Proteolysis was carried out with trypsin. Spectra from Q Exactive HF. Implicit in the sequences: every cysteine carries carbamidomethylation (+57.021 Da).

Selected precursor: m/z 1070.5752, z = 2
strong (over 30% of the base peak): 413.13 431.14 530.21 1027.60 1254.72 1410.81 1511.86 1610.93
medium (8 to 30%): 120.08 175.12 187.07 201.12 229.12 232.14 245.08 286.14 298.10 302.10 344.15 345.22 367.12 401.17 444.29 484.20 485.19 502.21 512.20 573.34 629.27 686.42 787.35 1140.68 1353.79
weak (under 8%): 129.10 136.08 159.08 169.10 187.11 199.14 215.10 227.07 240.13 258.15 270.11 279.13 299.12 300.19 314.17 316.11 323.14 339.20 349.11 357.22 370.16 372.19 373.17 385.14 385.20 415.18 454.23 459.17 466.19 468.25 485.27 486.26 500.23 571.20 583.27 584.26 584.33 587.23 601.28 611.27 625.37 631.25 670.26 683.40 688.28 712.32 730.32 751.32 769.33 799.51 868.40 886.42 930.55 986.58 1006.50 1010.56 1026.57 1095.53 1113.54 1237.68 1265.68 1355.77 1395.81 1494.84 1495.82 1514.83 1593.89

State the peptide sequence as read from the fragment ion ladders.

Precursor m/z 1070.5752, charge 2+, neutral mass 2139.136 Da.

y-ion series, C-terminus onward, starting at 19.018 (water plus a proton):
y1 175.12: +156.10 = R
y2 232.14: +57.02 = G
y3 345.22: +113.08 = L/I
y4 444.29: +99.07 = V
y5 573.34: +129.05 = E
y6 686.42: +113.08 = L/I
y7 799.51: +113.09 = L/I
y9 1027.60: +228.09 = maybe M + P, or N + N; order not shown
y10 1140.68: +113.08 = L/I
y11 1254.72: +114.04 = N
y12 1353.79: +99.07 = V
y13 1410.81: +57.02 = G
y14 1511.86: +101.05 = T
y15 1610.93: +99.07 = V
Last y -> MH+ (whole peptide): 529.21 = a gap of unknown composition

The b-ion series, read from the N-terminus, with a start of 1.007 (one proton):
b2 245.08: +244.07 = maybe D + E, or M(+15.99) + P; order not shown
b3 316.11: +71.03 = A
b4 431.14: +115.03 = D
b5 530.21: +99.07 = V
b6 629.27: +99.06 = V
b7 730.32: +101.05 = T
b8 787.35: +57.03 = G
b9 886.42: +99.07 = V
b11 1113.54: +227.12 = maybe A + R, or L/I + N, or Q + V; order not shown

Combined: <244.07>ADVVTGVNL<228.09>LLEVLGR. These steps give only the mass of each gap. Leu and Ile weigh the same, so both are written L.

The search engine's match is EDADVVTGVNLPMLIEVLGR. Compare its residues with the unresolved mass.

- ED: calculated 244.070, observed 244.07
- PM: calculated 228.093, observed 228.09
Peptide mass: 2139.125 Da (calculated).

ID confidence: high
Ion assignments: 175.12 [y1]; 232.14 [y2]; 345.22 [y3]; 444.29 [y4]; 573.34 [y5]; 686.42 [y6]; 799.51 [y7]; 1027.60 [y9]; 1140.68 [y10]; 1254.72 [y11]; 1353.79 [y12]; 1410.81 [y13]; 1511.86 [y14]; 1610.93 [y15]; 245.08 [b2]; 316.11 [b3]; 431.14 [b4]; 530.21 [b5]; 629.27 [b6]; 730.32 [b7]; 787.35 [b8]; 886.42 [b9]; 1113.54 [b11]; 1010.56 [y9-NH3]; 1494.84 [y14-NH3]; 1593.89 [y15-NH3]; 227.07 [b2-H2O]; 298.10 [b3-H2O]; 413.13 [b4-H2O]; 512.20 [b5-H2O]; 611.27 [b6-H2O]; 712.32 [b7-H2O]; 769.33 [b8-H2O]; 868.40 [b9-H2O]; 1095.53 [b11-H2O]; 502.21 [a5]; 601.28 [a6]; 159.08 [int. TG]; 187.07 [int. DA]; 187.11 [int. DV-CO]; 199.14 [int. VV]; 201.12 [int. VT]; 215.10 [int. DV]; 229.12 [int. EV]; 240.13 [int. VTG-H2O]; 258.15 [int. VTG]; 286.14 [int. ADV]; 300.19 [int. VVT]; 302.10 [int. DAD]; 314.17 [int. DVV]; 357.22 [int. VVTG]; 372.19 [int. TGVN]; 401.17 [int. DADV]